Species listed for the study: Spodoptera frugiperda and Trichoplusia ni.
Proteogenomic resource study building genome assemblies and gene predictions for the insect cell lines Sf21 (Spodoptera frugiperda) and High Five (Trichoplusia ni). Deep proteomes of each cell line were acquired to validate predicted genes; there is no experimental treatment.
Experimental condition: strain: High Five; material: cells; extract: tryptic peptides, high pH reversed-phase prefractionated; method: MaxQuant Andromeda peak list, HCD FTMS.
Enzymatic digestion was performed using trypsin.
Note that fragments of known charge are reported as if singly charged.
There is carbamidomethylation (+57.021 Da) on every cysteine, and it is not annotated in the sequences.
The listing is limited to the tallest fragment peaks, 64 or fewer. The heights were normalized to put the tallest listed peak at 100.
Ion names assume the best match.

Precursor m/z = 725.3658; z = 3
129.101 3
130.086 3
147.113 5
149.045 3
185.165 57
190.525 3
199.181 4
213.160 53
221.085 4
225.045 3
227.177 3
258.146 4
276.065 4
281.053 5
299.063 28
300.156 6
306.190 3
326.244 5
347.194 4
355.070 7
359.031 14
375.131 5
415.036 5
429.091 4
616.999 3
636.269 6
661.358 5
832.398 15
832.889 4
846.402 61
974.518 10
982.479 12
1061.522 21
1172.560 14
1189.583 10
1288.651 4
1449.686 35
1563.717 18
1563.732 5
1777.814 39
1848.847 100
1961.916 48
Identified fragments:
y16	1848.847
y7	846.402
a2	185.165
b2	213.160
y17	1961.916
y15	1777.814
y9	1061.522
y13	1563.717
y10-NH3	1172.560
y10	1189.583
IAD internal	300.156
y5	636.269
b3	326.244
y1	147.113
VDC internal	375.131
DC internal	276.065
y11	1288.651
y3	347.194
LI-CO internal	199.181
y2-H2O	258.146
y1-H2O	129.101
LI internal	227.177
y1-NH3	130.086
Top hit: VLIADVDCVQSKPICEAEK - confident
Mods: only the fixed ones | Molecular formula: C92H156N24O32S2 | Backbone bonds with an ion: 11 of 18 | Protein: Thioredoxin domain-containing protein 5 homolog (LOC113496860, A0A7E5VUL8) | Position in protein: 321-339 | Measured neutral mass: 2173.076 Da